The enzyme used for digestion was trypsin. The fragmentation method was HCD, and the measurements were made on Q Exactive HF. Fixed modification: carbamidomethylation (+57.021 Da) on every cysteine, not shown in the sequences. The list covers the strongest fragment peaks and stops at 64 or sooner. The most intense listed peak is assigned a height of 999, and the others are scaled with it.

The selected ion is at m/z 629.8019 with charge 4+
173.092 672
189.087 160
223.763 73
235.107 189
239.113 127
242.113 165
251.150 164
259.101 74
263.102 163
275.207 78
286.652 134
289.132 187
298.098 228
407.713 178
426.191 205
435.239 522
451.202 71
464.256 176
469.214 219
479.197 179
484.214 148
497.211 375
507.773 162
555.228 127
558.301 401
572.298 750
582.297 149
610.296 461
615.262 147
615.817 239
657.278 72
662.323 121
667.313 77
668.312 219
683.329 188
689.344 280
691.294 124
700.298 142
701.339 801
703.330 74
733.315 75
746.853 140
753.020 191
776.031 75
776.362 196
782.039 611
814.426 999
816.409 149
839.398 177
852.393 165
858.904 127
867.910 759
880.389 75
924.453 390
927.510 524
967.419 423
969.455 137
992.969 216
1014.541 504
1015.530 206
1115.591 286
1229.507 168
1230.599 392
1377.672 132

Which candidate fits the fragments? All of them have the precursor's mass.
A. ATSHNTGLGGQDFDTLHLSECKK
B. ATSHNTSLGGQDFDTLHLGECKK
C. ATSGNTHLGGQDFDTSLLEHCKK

C fits best.

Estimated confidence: 99%
Fragment annotation: 173.09 -> b(2), 189.09 -> TS internal, 235.11 -> DF-CO internal, 239.11 -> TH internal, 242.11 -> b(3)-H2O, 251.15 -> HL internal, 259.10 -> SGN internal, 263.10 -> DF internal, 275.21 -> y(2), 286.65 -> y(4)++, 289.13 -> CK internal, 298.10 -> HC internal, 407.71 -> y(6)++, 426.19 -> HCK internal, 435.24 -> y(3), 464.26 -> y(7)++, 507.77 -> y(8)++, 558.30 -> y(9)++, 572.30 -> y(4), 615.82 -> y(10)++, 662.32 -> y(17)+++, 683.33 -> y(5)-H2O, 689.34 -> y(11)++, 701.34 -> y(5), 746.85 -> y(12)++, 753.02 -> y(20)+++, 782.04 -> y(21)+++, 814.43 -> y(6), 839.40 -> b(9), 858.90 -> y(15)-H2O++, 867.91 -> y(15)++, 924.45 -> y(16)++, 927.51 -> y(7), 992.97 -> y(17)++, 1014.54 -> y(8), 1115.59 -> y(9), 1230.60 -> y(10), 1377.67 -> y(11)